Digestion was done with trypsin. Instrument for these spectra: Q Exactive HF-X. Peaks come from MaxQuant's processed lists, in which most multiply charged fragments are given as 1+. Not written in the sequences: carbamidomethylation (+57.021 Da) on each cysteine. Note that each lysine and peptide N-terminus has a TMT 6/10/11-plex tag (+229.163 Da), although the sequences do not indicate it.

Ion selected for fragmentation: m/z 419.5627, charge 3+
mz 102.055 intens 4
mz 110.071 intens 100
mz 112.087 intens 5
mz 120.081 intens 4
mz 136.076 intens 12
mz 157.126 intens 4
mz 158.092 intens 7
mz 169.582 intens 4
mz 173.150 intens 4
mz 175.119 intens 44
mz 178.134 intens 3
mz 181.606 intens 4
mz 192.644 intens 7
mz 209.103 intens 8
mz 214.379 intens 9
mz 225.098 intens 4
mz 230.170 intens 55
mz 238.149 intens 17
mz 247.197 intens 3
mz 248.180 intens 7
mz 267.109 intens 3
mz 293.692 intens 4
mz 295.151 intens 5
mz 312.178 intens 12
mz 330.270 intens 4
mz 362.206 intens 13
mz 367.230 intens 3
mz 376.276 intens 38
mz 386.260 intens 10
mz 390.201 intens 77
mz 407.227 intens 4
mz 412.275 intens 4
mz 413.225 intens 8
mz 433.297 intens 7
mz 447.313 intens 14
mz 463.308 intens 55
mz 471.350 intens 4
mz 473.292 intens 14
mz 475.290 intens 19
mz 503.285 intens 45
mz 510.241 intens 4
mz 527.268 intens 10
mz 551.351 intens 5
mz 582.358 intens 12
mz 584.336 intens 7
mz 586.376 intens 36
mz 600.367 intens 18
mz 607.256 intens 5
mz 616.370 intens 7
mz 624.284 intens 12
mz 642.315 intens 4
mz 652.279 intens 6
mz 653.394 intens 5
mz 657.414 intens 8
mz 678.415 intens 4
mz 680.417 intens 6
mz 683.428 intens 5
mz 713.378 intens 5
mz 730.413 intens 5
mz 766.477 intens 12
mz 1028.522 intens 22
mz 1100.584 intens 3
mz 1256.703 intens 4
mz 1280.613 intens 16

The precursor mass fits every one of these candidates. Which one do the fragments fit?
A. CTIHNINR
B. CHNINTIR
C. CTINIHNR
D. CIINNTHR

Candidate D. The matched b and y ions number 2 for A, 6 for B, 2 for C and 8 for D.

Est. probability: 99%
Peak identities:
110.071  H immonium
112.087  R-NH3 immonium
158.092  y1-NH3+
175.119  y1+
230.170  tag ion
295.151  y2-NH3+
312.178  y2+
362.206  a1+
390.201  b1+
413.225  y3+
475.290  a2+
503.285  b2+
510.241  y4-NH3+
527.268  y4+
616.370  b3+
624.284  y5-NH3+
713.378  b4-NH3+
730.413  b4+